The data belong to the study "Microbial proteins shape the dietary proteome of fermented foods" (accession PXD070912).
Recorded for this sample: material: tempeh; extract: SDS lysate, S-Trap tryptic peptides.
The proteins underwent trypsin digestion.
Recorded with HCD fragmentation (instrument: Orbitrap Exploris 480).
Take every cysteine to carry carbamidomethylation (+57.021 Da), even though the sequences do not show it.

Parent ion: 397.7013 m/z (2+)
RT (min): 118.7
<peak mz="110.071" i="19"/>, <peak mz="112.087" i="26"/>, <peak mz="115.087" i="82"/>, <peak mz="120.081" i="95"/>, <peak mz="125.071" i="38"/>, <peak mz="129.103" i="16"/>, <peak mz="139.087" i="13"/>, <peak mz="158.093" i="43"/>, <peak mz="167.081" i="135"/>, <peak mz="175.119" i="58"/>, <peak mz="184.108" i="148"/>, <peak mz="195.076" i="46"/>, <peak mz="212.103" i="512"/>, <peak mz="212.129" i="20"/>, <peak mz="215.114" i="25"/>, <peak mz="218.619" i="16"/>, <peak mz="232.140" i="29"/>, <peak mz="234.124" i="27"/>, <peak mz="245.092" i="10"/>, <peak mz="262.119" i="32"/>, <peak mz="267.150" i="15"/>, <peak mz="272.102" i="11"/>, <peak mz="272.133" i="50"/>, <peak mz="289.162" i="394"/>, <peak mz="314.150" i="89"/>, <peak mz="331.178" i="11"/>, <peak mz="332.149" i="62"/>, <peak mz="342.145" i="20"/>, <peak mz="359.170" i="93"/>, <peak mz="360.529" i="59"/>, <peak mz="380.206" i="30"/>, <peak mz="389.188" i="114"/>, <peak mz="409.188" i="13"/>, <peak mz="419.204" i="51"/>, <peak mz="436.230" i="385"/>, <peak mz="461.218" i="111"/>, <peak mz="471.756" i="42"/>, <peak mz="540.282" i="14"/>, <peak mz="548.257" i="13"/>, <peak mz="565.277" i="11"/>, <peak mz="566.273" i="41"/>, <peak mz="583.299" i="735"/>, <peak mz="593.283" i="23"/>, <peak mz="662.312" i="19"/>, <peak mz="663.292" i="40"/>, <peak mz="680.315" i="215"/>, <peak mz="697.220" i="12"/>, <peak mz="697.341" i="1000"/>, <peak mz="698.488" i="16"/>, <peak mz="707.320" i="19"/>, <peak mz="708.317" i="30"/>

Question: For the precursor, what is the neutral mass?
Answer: 793.388 Da = 2 × (m/z − 1.00728).

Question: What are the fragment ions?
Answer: y1 +R = 175.12 | y2 +G = 232.14 | y3 +G = 289.16 | y4 +F = 436.23 | y4^2+ = 218.62 | y5 +F = 583.30 | y6 +N = 697.34 | b2 +PN = 212.10 | b3 +F = 359.17 | y1-NH3 = 158.09 | y2-NH3 = 215.11 | y3-NH3 = 272.13 | y4-NH3 = 419.20 | y5-NH3 = 566.27 | y6-NH3 = 680.32 | b2-NH3 = 195.08 | b3-NH3 = 342.15 | a2 = 184.11 | a3 = 331.18 | p-NH3^2+ = 389.19 | internal NF-CO = 234.12 | internal NF = 262.12 | internal NFF = 409.19 | immonium R-NH3 = 112.09 | immonium F = 120.08

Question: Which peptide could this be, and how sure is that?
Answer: PNFFGGR
Confidence: 99%

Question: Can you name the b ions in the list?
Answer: b2 and b3.

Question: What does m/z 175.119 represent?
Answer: The peak at m/z 175.119 comes from y1, that is, the last residue (R), charge 1+.

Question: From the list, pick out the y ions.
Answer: y1, y2, y3, y4, y5 and y6.